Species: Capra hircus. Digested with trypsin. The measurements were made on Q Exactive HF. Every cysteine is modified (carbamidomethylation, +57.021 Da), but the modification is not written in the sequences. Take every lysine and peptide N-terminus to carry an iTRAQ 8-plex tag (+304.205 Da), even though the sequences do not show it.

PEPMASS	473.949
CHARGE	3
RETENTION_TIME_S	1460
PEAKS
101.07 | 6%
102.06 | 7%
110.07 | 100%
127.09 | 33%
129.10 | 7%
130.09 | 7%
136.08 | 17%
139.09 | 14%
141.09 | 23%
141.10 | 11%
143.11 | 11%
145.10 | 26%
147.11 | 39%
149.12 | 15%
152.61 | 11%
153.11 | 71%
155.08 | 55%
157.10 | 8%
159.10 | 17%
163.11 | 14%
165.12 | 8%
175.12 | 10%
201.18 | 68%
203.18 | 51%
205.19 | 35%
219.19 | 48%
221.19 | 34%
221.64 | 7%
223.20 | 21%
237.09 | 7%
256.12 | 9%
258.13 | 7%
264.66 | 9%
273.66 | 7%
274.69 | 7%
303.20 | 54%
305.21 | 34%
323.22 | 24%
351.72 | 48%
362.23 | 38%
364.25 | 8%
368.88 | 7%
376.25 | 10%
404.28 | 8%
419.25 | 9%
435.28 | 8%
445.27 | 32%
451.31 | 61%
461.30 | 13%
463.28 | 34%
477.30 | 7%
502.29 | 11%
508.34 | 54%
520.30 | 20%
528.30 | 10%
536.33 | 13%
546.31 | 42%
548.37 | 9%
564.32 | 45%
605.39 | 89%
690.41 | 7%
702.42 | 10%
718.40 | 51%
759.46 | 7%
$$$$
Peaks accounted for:
- 605.39: y3
- 451.31: y1
- 303.20: y3^2
- 508.34: y2
- 718.40: b5
- 351.72: y4^2
- 564.32: b3
- 546.31: b3-H2O
- 362.23: b1
- 305.21: tag ion
- 463.28: b2
- 445.27: b2-H2O
- 536.33: a3
- 435.28: a2
- 690.41: a5
- 759.46: y5
Rank 1: GTTPGPPGK
Match probability: 99%
Modified residues: only the fixed ones
Molecular formula: C49[13C]14H106N16[15N]2O18
Calculated mass: 1418.8343 Da
Cleavages seen: 8 of 8
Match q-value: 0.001